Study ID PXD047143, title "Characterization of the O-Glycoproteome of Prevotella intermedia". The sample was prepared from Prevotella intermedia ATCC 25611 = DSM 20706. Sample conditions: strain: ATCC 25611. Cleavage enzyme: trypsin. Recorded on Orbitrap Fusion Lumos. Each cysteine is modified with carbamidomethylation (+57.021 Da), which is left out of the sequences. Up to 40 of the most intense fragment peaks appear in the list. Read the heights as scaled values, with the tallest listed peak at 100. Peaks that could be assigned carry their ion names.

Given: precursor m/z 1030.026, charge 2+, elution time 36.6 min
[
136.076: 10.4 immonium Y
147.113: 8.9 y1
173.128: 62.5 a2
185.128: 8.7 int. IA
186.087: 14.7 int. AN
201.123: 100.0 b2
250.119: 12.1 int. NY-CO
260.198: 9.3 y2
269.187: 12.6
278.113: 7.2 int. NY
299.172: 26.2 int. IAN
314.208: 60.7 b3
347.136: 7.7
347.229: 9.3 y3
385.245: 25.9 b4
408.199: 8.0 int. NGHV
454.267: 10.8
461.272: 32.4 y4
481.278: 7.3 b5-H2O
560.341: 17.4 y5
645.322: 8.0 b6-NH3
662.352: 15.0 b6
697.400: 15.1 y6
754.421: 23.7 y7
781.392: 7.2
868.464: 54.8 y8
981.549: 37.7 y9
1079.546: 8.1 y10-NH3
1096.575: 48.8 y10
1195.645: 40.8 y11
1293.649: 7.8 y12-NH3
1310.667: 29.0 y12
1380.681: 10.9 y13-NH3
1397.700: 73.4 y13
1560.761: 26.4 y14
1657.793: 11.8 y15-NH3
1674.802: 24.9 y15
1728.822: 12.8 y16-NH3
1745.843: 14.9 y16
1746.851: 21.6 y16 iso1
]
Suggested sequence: SIIANYSDVDINGHVNSIK (prob. 99%)
Modified residues: none
Formula: C89H143N25O31
Monoisotopic mass: 2058.0382 Da
Matched intensity: 96%
Bond coverage: 17 of 18
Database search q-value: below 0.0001
Neutral mass: 2058.037 Da
Order not shown by the fragments: S1-I2